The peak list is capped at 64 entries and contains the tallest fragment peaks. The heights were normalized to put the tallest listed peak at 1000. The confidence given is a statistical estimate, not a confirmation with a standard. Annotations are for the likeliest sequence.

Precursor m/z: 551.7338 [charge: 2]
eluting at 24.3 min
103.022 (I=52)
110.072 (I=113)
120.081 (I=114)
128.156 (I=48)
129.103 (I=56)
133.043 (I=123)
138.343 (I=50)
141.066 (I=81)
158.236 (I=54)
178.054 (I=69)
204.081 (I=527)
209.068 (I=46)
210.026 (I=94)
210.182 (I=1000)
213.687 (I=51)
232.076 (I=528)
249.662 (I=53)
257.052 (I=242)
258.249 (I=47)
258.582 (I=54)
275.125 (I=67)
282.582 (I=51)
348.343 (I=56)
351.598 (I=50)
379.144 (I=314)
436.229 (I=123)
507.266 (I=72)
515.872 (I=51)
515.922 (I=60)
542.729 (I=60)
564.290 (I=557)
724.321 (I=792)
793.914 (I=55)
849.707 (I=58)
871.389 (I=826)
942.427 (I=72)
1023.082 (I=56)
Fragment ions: {"120.081": "immonium F", "133.043": "a1", "204.081": "a2", "232.076": "b2", "379.144": "b3", "436.229": "y4", "507.266": "y5", "542.729": "parent-H2O(2+)", "564.290": "y6", "724.321": "y7", "871.389": "y8", "942.427": "y9"}
Likeliest peptide: C[Carbamidomethyl]AFC[Carbamidomethyl]GAGFGR
Confidence: almost certain
Calculated mass: 1101.4484 Da; Matched intensity: 61%; Bonds covered: 6 of 9

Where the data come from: Sample origin: Homo sapiens. Conditions of this sample: strain: U2OS; material: cells; method: Q Exactive HF; fraction: F5. Digested with trypsin. Tandem mass spectra were obtained by HCD.